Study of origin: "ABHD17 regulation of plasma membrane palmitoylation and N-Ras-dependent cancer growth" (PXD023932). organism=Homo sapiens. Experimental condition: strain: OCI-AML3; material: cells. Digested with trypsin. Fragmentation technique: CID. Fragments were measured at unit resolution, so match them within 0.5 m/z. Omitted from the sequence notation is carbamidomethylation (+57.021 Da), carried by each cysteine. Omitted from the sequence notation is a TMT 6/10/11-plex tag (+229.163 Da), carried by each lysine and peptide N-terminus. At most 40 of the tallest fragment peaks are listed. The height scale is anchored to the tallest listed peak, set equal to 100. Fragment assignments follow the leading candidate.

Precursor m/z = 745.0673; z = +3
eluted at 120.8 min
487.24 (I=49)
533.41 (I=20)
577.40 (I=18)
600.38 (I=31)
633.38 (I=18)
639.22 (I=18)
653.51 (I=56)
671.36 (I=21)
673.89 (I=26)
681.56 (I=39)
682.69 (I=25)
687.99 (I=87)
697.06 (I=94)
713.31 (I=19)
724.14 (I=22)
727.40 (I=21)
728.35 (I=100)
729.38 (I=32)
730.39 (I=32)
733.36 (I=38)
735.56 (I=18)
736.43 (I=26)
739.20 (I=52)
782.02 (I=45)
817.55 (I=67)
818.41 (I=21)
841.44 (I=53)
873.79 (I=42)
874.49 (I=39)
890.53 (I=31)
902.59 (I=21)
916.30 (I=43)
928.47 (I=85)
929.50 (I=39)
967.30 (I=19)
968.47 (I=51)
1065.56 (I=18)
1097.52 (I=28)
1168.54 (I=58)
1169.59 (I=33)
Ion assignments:
487.24  y5
600.38  y6
671.36  y7
728.35  y8
841.44  y9
928.47  y10
1065.56  y11
533.41  y11^2+
633.38  y13^2+
967.30  y18^2+
577.40  b3
968.47  b6
1097.52  b7
1168.54  b8
653.51  b9^2+
697.06  b10^2+
782.02  b12^2+
817.55  b13^2+
873.79  b14^2+
902.59  b15^2+
739.20  p-H2O^3+
729.38  y8 iso1
929.50  y10 iso1
1169.59  b8 iso1
Peptide call: AYLYLDEAHSIGALGPTGR (secure, 99%)
Modified residues: only the fixed ones; Chemical formula: C98[13C]4H158N25[15N]O30; Calculated mass: 2232.1742 Da; Precursor mass error: +2.6 ppm; Bonds covered: 12 of 18; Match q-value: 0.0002; Protein: Serine palmitoyltransferase 2 (SPTLC2, O15270); Residues: 339-357; Species: Homo sapiens